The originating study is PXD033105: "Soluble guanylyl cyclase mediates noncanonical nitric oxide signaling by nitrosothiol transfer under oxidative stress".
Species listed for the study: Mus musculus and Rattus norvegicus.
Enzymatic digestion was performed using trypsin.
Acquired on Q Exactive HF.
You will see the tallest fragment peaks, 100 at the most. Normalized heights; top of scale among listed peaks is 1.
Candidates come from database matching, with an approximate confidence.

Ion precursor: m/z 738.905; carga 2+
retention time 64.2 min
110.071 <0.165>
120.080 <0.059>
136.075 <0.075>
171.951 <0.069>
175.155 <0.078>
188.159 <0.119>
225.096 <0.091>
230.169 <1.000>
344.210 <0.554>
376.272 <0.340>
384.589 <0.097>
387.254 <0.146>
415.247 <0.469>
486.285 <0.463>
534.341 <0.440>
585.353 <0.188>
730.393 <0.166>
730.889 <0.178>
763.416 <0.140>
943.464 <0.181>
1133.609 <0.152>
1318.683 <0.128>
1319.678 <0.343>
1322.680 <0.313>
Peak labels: {"intact tag": 230.169, "b1": 344.210, "y1": 376.272, "a2": 387.254, "b2": 415.247, "b3": 486.285, "y3": 534.341, "b4": 585.353, "parent-NH3(2+)": 730.393, "parent-NH3(2+) isotope": 730.889, "y5": 763.416, "b7": 943.464}
Possible sequences:
* (tmt)-NAAVENDSAK(tmt) - 99%
Mods: a TMT 6/10/11-plex tag on the N-terminus and a TMT 6/10/11-plex tag on K10 | Molecular formula: C56[13C]8H107N15[15N]2O22 | Calculated monoisotopic mass: 1475.7986 Da | Measured neutral mass: 1475.795 Da | Stretches of unproven order: N6-D7, S8-A9